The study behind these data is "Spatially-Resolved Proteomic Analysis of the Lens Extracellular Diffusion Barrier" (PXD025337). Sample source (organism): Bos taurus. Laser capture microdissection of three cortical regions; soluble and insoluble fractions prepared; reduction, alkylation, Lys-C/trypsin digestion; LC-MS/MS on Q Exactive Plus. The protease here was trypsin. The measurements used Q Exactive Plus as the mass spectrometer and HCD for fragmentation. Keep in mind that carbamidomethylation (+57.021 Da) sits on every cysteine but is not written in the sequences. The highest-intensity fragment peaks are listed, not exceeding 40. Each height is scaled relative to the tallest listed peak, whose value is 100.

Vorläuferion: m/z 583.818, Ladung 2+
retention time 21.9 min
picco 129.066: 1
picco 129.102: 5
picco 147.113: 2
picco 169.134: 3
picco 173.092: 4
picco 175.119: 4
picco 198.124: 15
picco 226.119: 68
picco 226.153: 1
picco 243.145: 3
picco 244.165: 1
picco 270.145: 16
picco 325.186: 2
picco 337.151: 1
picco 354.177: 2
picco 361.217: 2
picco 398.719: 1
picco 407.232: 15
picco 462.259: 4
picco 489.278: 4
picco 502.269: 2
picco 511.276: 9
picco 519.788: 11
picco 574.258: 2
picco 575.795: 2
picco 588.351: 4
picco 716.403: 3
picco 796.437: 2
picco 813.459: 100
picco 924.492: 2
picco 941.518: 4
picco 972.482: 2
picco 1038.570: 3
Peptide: GAPQPQVQSVR (99%)
Chemical formula: C49H83N17O16
Calculated mass: 1165.6204 Da
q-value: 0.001
From protein: Beta-crystallin B2 (CRYBB2, P02522)
Species: Bos taurus
Peptide ends: one end was not made by the enzyme
Order taken from the database: G1-A2, S9-V10
Explained peaks: 175.119 [y1 +R], 361.217 [y3 +SV], 489.278 [y4 +Q], 588.351 [y5 +V], 716.403 [y6 +Q], 813.459 [y7 +P], 407.232 [y7^2], 941.518 [y8 +Q], 1038.570 [y9 +P], 519.788 [y9^2], 129.066 [b2 +GA], 226.119 [b3 +P], 354.177 [b4 +Q], 796.437 [y7-NH3], 398.719 [y7-NH3^2], 924.492 [y8-NH3], 462.259 [y8-H2O^2], 511.276 [y9-NH3^2], 337.151 [b4-NH3], 198.124 [a3], 325.186 [internal PQV]